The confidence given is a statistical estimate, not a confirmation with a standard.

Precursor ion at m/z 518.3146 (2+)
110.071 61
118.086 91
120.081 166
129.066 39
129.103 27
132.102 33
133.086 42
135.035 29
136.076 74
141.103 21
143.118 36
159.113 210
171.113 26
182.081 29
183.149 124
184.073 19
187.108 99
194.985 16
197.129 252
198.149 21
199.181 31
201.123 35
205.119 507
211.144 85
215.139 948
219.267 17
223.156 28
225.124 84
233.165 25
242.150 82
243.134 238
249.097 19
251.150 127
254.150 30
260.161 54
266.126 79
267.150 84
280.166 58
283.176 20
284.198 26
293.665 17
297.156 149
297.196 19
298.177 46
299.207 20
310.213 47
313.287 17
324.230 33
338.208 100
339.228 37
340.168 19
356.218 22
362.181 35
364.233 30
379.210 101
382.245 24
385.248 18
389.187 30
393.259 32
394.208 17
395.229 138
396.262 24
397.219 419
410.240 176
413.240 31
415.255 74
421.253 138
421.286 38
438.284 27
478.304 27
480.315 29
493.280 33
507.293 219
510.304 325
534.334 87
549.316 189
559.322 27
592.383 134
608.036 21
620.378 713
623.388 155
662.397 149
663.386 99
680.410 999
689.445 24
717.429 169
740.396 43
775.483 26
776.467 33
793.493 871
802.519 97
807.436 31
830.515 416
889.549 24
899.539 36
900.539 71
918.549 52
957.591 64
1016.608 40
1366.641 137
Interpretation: EIIGIIHQL
Probability: 99%
Alternatives: none in contention
Mods: none
Molecular formula: C48H82N12O13
Precursor error: +2.1 ppm
Explained intensity: 48%
Cleavages seen: 7 of 8
Precursor neutral mass: 1034.615 Da
Residues whose order the peaks leave open: E1-I2
Fragment matches:
110.071  imm. H
132.102  y1
143.118  internal IG-CO
171.113  internal IG
215.139  a2
223.156  internal IH-CO
225.124  b2-H2O
242.150  y2-H2O
243.134  b2
251.150  internal IH
260.161  y2
266.126  internal HQ
284.198  internal IIG
338.208  b3-H2O
356.218  b3
364.233  internal IIH
379.210  y3-H2O
385.248  a4
395.229  b4-H2O
397.219  y3
413.240  b4
421.253  internal GIIH
493.280  y4-NH3
510.304  y4
623.388  y5
663.386  y6-NH3
680.410  y6
776.467  b7
793.493  y7
889.549  y8-NH3

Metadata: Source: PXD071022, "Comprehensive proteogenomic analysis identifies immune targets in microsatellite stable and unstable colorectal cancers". Organism: Homo sapiens. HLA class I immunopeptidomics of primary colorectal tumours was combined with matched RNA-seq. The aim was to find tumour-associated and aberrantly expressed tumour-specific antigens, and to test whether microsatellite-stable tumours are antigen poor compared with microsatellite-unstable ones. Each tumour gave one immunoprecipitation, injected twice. Sample details: material: primary tumor tissue (colon); clinical group: colorectal adenocarcinoma; extract: HLA class I peptides (W6/32 immunoprecipitation). The peptides went into the measurement without being digested by a protease. The data come from Orbitrap Ascend.